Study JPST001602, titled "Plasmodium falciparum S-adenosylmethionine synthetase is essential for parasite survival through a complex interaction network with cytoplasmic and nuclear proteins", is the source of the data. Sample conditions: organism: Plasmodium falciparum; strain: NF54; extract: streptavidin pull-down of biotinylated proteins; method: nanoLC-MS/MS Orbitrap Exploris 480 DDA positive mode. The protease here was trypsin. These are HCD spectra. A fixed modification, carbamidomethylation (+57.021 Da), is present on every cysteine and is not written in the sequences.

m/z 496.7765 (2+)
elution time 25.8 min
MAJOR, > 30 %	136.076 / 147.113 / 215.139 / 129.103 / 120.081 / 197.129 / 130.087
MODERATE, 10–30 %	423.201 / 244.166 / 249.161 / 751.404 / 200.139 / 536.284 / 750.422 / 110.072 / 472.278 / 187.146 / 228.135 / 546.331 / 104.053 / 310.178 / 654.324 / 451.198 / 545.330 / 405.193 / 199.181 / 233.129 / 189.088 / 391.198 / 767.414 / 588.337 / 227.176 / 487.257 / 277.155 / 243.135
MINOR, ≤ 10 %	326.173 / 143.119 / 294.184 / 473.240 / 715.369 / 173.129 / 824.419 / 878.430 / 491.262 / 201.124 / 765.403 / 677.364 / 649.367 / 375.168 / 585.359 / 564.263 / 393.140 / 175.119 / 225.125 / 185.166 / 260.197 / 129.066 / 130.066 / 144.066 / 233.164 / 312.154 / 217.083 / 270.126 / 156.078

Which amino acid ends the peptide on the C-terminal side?
K, lysine.

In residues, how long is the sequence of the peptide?
It has 8 residues.

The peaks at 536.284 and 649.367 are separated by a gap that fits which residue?
Gap: 113.083 | Match: leucine or isoleucine (L/I) | Residue mass: 113.084

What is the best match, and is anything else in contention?
EITINQFK
Estimated confidence: firm
Alternatives: n/a

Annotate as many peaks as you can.
147.113 is y1, 215.139 is a2, 129.103 is y1-H2O, 120.081 is F immonium, 130.087 is y1-NH3, 536.284 is y4, 750.422 is y6, 277.155 is y2-NH3, 243.135 is b2, 326.173 is b3-H2O, 294.184 is y2, 649.367 is y5, 225.125 is b2-H2O

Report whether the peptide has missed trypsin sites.
No missed cleavages.

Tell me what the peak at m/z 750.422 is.
m/z 750.422: y6, the last 6 residues (TINQFK), charge 1+.

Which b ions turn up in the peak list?
b2.

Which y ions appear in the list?
y1, y2, y4, y5 and y6.